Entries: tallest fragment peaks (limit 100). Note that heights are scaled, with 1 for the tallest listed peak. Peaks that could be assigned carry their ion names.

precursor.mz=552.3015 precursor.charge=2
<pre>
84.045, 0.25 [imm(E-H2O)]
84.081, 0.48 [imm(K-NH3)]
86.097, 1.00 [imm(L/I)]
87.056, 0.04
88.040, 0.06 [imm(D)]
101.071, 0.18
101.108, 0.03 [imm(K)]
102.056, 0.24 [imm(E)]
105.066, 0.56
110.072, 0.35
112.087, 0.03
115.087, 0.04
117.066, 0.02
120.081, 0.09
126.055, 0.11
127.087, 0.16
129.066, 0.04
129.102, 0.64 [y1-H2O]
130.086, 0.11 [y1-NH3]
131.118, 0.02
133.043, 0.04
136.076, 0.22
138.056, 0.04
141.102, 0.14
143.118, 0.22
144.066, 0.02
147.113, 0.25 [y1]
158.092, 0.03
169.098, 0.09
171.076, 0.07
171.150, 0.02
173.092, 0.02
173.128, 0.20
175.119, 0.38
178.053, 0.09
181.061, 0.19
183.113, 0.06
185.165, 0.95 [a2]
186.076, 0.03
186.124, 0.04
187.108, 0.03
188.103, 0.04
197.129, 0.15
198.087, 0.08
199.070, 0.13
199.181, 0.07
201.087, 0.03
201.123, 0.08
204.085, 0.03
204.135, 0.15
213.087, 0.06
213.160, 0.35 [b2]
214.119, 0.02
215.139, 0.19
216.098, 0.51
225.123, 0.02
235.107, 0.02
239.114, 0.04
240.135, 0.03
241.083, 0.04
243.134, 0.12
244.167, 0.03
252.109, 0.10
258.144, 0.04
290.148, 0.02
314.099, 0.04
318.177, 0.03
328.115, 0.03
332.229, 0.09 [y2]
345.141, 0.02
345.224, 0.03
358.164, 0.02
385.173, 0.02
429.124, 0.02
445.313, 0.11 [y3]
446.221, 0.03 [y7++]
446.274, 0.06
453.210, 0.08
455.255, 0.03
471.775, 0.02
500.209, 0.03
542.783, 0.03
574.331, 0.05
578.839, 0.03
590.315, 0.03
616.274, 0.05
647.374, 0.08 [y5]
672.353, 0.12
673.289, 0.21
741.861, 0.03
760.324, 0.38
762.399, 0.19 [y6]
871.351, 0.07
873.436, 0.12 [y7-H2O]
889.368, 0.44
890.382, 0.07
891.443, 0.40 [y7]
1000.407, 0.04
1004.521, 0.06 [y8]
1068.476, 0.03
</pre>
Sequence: VLEDSDLK[Carbamidomethyl]K
P(correct): 70%
Next best: -

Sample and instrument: The material is from Mus musculus. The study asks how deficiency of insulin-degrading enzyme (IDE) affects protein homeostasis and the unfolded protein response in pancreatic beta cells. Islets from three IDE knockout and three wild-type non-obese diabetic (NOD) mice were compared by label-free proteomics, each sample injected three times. Sample details: strain: NOD; material: pancreatic islets. The digesting enzyme was trypsin. Source instrument: timsTOF. The peak lists were processed by MaxQuant, which moves fragments of known charge to their 1+ m/z.